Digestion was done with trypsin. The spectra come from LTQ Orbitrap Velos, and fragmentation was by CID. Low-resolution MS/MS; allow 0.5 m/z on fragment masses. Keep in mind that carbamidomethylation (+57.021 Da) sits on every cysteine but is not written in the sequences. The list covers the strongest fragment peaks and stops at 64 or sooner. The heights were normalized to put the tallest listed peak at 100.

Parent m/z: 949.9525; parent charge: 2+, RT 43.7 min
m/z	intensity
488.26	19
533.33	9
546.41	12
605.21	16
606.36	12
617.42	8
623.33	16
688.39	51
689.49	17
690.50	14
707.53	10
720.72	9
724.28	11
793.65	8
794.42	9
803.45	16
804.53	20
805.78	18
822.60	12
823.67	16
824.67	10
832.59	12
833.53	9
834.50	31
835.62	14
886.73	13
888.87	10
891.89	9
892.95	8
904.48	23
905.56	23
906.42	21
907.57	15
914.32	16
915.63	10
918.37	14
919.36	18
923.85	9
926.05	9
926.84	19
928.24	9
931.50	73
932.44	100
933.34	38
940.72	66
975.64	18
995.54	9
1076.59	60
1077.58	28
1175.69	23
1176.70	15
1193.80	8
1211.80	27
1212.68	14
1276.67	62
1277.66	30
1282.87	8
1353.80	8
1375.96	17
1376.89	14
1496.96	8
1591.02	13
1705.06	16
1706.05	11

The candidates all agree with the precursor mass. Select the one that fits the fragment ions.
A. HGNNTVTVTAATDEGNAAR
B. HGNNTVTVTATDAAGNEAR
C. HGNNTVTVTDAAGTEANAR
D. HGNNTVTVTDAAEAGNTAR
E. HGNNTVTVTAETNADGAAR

B

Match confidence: 99%
Peaks accounted for: y10^2 at 488.26, y5 at 546.41, y6 at 617.42, b6 at 623.33, y7 at 688.39, y7+i at 689.49, b7 at 724.28, y8 at 803.45, y9 at 904.48, p-H2O^2 at 940.72, y10 at 975.64, b10 at 995.54, y11 at 1076.59, y11+i at 1077.58, y12 at 1175.69, y12+i at 1176.70, b12 at 1211.80, b12+i at 1212.68, y13 at 1276.67, y13+i at 1277.66, b14 at 1353.80